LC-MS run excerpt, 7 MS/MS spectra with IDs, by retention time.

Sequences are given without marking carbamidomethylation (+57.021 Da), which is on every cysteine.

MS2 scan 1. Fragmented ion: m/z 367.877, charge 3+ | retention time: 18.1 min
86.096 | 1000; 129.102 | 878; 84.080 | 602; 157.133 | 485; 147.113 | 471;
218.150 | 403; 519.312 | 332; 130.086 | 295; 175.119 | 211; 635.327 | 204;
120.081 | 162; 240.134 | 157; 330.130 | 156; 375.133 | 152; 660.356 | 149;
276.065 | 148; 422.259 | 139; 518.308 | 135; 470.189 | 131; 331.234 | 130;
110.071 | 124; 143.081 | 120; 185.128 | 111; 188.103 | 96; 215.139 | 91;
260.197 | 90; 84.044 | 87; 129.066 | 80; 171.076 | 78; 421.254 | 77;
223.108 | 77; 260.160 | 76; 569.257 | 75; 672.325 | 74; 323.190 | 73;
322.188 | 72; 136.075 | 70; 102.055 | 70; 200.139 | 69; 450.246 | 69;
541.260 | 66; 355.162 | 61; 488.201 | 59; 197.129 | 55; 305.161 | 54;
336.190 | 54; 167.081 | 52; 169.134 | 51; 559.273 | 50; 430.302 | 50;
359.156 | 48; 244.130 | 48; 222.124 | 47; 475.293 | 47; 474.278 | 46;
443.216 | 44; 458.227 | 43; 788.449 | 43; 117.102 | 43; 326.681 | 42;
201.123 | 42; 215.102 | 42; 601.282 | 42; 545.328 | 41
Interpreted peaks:
147.113 → y1 +K
218.150 → y2 +A
331.234 → y3 +I
430.302 → y4 +V
545.328 → y5 +D
660.356 → y6 +D
788.449 → y7 +K
185.128 → b2 +AL
672.325 → b6
129.102 → y1-H2O
130.086 → y1-NH3
200.139 → y2-H2O
201.123 → y2-NH3
450.246 → y8-H2O^2
157.133 → a2
330.130 → int. DDV
359.156 → int. KDD
443.216 → int. DDVI
458.227 → int. KDDV
488.201 → int. EKDD
84.044 → immonium E-H2O
84.080 → immonium K-NH3
86.096 → immonium L/I
102.055 → immonium E
Putative IDs:
1) ALEKDDVIAK, 99%
Mods: none
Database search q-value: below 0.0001

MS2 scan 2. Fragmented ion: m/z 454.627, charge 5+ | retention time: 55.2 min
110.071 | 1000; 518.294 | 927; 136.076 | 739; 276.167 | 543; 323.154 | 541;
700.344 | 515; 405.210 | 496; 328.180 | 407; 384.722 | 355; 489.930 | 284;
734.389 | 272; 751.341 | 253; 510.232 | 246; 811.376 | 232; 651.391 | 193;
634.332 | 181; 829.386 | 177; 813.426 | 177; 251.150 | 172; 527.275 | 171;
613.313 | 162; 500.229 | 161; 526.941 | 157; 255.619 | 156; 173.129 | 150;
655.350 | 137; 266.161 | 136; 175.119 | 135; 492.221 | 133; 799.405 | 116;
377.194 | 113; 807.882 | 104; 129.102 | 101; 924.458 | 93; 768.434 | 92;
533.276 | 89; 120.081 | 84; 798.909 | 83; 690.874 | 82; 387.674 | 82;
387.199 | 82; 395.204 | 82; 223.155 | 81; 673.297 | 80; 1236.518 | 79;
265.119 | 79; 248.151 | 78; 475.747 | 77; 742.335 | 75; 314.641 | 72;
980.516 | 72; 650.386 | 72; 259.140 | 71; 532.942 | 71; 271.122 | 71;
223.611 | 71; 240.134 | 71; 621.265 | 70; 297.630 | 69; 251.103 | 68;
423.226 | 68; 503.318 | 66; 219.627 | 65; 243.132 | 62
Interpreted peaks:
175.119 → y1 +R
276.167 → y2 +T
405.210 → y3 +E
518.294 → y4 +L
655.350 → y5 +H
328.180 → y5^2
768.434 → y6 +L
384.722 → y6^2
980.516 → y8 +PD
634.332 → y10^2 +MR
423.226 → y10^3
690.874 → y11^2 +L
734.389 → y12^2 +S
489.930 → y12^3
798.909 → y13^2 +E
532.942 → y13^3
266.161 → b2 +HK
395.204 → b3 +E
510.232 → b4 +D
255.619 → b4^2
673.297 → b5 +Y
751.341 → b12^2
807.882 → b13^2 +L
259.140 → y2-NH3
387.199 → y3-H2O
248.151 → b2-H2O
377.194 → b3-H2O
492.221 → b4-H2O
742.335 → b12-H2O^2
223.155 → int. LH-CO
251.150 → int. LH
500.229 → int. MRPD
110.071 → immonium H
136.076 → immonium Y
533.276 → y13^3 M+1
799.405 → y13^2 M+1
Putative IDs:
1) HKEDYESLMRPDLHLETR, 99%
Mods: none
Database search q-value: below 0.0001

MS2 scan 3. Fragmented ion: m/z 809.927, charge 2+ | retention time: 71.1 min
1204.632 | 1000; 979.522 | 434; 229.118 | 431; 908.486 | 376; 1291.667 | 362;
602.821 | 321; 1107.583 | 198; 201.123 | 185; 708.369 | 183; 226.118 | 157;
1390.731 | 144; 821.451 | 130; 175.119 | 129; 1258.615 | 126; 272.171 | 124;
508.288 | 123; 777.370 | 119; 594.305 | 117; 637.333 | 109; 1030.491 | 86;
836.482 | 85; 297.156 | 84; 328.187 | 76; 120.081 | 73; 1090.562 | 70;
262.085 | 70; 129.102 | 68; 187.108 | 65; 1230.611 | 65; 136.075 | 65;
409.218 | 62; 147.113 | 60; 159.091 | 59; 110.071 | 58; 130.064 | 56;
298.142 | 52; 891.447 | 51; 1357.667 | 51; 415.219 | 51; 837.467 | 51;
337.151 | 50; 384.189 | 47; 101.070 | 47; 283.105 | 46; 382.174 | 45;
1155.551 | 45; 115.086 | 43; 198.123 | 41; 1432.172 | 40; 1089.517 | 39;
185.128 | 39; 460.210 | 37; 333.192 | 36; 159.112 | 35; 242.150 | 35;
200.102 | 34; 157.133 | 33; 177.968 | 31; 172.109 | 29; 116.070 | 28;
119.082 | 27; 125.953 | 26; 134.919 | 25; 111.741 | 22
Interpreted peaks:
175.119 → y1 +R
409.218 → y3 +YA
508.288 → y4 +V
637.333 → y5 +E
708.369 → y6 +A
821.451 → y7 +L
908.486 → y8 +S
979.522 → y9 +A
1107.583 → y10 +Q
1204.632 → y11 +P
602.821 → y11^2
1291.667 → y12 +S
1390.731 → y13 +V
229.118 → b2 +VE
328.187 → b3 +V
415.219 → b4 +S
891.447 → y8-NH3
1090.562 → y10-NH3
594.305 → y11-NH3^2
201.123 → a2
157.133 → int. LA-CO
159.112 → int. VS-CO
172.109 → int. QA-CO
185.128 → int. LA
187.108 → int. VS
198.123 → int. PQ-CO
200.102 → int. QA
226.118 → int. PQ
297.156 → int. PQA
384.189 → int. SPQA
101.070 → immonium Q
136.075 → immonium Y
Putative IDs:
1) VEVSPQASLAEVYAR, 99%
Mods: none
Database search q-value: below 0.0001

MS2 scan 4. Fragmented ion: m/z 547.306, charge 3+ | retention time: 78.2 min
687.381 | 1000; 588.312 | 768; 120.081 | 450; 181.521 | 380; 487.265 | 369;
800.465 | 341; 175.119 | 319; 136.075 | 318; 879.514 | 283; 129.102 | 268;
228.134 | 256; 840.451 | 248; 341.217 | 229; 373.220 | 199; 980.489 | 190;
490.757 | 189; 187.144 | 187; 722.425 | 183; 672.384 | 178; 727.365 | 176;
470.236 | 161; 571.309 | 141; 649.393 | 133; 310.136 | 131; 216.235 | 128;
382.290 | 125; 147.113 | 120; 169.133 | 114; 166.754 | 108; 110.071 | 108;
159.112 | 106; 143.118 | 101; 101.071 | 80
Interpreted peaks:
175.119 → y1 +R
373.220 → y3 +PT
487.265 → y4 +N
588.312 → y5 +T
687.381 → y6 +V
800.465 → y7 +L
228.134 → b2 +VQ
341.217 → b3 +I
727.365 → b7
840.451 → b8 +L
470.236 → y4-NH3
101.071 → immonium Q
Putative IDs:
1) VQIVGDDLLVTNPTR, 99%
Mods: none
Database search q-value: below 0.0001

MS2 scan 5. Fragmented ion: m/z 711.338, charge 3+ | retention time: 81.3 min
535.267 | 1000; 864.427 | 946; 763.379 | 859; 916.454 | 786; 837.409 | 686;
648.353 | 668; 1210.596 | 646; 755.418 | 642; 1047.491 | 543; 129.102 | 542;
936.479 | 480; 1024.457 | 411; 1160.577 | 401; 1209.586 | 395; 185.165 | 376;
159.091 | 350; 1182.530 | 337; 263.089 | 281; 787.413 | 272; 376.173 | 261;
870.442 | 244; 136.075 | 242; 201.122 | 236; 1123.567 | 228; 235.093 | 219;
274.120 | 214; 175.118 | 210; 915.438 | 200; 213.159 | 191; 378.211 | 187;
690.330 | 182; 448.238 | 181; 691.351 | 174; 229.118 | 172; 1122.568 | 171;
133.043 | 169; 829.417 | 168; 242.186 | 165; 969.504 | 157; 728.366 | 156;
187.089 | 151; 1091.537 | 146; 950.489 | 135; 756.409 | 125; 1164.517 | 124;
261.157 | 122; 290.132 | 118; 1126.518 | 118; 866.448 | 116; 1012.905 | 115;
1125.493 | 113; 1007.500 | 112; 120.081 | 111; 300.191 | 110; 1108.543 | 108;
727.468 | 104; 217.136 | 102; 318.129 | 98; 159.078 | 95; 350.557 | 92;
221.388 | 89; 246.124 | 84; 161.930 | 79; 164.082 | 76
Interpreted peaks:
175.118 → y1 +R
448.238 → y3 +CI
535.267 → y4 +S
648.353 → y5 +L
763.379 → y6 +D
864.427 → y7 +T
1024.457 → y8 +C
1125.493 → y9 +T
1182.530 → y10 +G
242.186 → b2 +LK
787.413 → b6
950.489 → b7 +Y
1007.500 → b8 +G
1108.543 → b9 +T
1164.517 → y10-H2O
1091.537 → b9-NH3
133.043 → immonium C(cam)
136.075 → immonium Y
159.091 → immonium W
Putative IDs:
1) LKVEMWYGTCTDLSCIR, 99%
Mods: only the fixed ones
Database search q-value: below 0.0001

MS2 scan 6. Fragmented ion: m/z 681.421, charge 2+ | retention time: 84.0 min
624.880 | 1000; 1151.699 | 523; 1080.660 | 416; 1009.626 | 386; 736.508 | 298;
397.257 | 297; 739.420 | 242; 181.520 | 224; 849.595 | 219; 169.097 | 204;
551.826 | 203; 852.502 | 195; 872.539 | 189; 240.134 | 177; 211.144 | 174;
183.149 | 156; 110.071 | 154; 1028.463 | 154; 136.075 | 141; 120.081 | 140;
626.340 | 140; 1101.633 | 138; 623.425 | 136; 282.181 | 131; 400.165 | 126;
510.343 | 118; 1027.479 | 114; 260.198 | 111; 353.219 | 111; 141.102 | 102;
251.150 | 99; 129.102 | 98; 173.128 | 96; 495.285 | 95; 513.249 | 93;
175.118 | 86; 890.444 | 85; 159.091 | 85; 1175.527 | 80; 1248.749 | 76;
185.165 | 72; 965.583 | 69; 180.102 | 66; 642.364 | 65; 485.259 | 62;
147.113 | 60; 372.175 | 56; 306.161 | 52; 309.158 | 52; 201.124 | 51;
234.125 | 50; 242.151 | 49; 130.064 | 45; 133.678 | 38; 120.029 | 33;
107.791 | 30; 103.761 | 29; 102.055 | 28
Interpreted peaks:
147.113 → y1 +K
260.198 → y2 +L
397.257 → y3 +H
510.343 → y4 +I
623.425 → y5 +L
736.508 → y6 +L
849.595 → y7 +I
1009.626 → y8 +C
1080.660 → y9 +A
1151.699 → y10 +A
1248.749 → y11 +P
624.880 → y11^2
211.144 → b2 +LP
282.181 → b3 +A
353.219 → b4 +A
513.249 → b5 +C
626.340 → b6 +I
739.420 → b7 +L
852.502 → b8 +L
965.583 → b9 +I
551.826 → b10^2 +H
129.102 → y1-H2O
183.149 → a2
141.102 → int. PA-CO
169.097 → int. PA
240.134 → int. PAA
251.150 → int. IH
400.165 → int. PAAC
110.071 → immonium H
Putative IDs:
1) LPAACILLIHLK, 99%
Mods: only the fixed ones
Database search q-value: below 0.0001

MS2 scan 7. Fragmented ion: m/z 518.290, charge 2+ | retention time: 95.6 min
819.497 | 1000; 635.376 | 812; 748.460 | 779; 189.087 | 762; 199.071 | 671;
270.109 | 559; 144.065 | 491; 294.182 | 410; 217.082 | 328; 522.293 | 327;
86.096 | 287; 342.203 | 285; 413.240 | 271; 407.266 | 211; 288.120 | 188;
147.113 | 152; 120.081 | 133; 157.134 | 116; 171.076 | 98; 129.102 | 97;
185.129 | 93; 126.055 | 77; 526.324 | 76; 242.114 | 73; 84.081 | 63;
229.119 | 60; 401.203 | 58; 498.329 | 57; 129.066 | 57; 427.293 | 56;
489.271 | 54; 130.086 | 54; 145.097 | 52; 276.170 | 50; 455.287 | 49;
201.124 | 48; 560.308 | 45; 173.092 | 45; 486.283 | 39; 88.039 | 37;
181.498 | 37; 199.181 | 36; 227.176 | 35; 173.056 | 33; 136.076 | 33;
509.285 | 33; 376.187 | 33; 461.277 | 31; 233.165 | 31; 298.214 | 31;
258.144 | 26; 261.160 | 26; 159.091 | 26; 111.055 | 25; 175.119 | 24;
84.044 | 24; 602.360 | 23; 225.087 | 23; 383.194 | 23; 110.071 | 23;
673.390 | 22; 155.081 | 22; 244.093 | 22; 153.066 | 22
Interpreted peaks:
147.113 → y1 +K
294.182 → y2 +F
407.266 → y3 +I
522.293 → y4 +D
635.376 → y5 +L
748.460 → y6 +L
819.497 → y7 +A
217.082 → b2 +DT
288.120 → b3 +A
401.203 → b4 +L
129.102 → y1-H2O
130.086 → y1-NH3
276.170 → y2-H2O
199.071 → b2-H2O
270.109 → b3-H2O
383.194 → b4-H2O
88.039 → a1
189.087 → a2
509.285 → prec-H2O^2
145.097 → int. TA-CO
155.081 → int. TA-H2O
157.134 → int. AL-CO
173.092 → int. TA
185.129 → int. AL
199.181 → int. LL-CO
201.124 → int. LD-CO
227.176 → int. LL
229.119 → int. LD
233.165 → int. IF-CO
261.160 → int. IF
298.214 → int. ALL
342.203 → int. LLD
376.187 → int. DIF
413.240 → int. ALLD
455.287 → int. LLDI
489.271 → int. LDIF
84.081 → immonium K-NH3
86.096 → immonium L/I
120.081 → immonium F
Putative IDs:
1) DTALLDIFK, 99%
Mods: none
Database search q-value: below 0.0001

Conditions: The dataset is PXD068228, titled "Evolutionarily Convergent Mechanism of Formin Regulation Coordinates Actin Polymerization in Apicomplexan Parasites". Source organism: Toxoplasma gondii ME49. Digestion protease: trypsin. Tandem mass spectra were obtained on Orbitrap Eclipse.